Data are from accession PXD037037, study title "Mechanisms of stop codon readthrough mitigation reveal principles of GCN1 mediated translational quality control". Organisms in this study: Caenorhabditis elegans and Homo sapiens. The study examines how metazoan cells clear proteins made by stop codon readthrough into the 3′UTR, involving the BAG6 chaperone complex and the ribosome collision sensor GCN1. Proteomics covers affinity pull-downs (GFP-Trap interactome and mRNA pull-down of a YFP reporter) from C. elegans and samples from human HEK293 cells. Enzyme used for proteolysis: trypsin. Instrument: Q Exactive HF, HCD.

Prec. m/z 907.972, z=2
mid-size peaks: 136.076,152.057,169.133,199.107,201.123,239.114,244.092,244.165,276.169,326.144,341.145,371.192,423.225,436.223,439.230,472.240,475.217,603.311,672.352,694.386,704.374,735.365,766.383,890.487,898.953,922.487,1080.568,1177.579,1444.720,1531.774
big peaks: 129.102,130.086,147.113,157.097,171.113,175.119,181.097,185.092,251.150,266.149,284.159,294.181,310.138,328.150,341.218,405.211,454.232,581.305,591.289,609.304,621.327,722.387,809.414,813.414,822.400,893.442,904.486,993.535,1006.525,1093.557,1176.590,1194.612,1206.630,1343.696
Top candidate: SPVSTHLSLASNPTEFK
Chance of being right: 0.99
Other candidates: -
Matched intensity: 86%; Backbone bonds with an ion: 14 of 16; Protein's organism: Caenorhabditis elegans; Measured neutral mass: 1813.929 Da; Order not shown by the fragments: S1-P2, P13-T14
Fragment matches: 147.113 is y1 | 294.181 is y2 | 423.225 is y3 | 621.327 is y5 | 735.365 is y6 | 822.400 is y7 | 893.442 is y8 | 1006.525 is y9 | 1093.557 is y10 | 1206.630 is y11 | 1343.696 is y12 | 672.352 is y12++ | 1531.774 is y14 | 766.383 is y14++ | 185.092 is b2 | 284.159 is b3 | 371.192 is b4 | 472.240 is b5 | 609.304 is b6 | 722.387 is b7 | 809.414 is b8 | 405.211 is b8++ | 922.487 is b9 | 993.535 is b10 | 1080.568 is b11 | 1194.612 is b12 | 129.102 is y1-H2O | 130.086 is y1-NH3 | 276.169 is y2-H2O | 603.311 is y5-H2O | 266.149 is b3-H2O | 454.232 is b5-H2O | 591.289 is b6-H2O | 704.374 is b7-H2O | 904.486 is b9-H2O | 1176.590 is b12-H2O | 1177.579 is b12-NH3 | 157.097 is a2 | 581.305 is a6 | 694.386 is a7 | 898.953 is precursor-H2O++ | 171.113 is int(PT-CO) | 181.097 is int(PT-H2O) | 199.107 is int(PT) | 201.123 is int(LS) | 239.114 is int(TH) | 251.150 is int(HL) | 310.138 is int(PTE-H2O) | 326.144 is int(STH) | 328.150 is int(PTE) | 439.230 is int(STHL) | 475.217 is int(PTEF)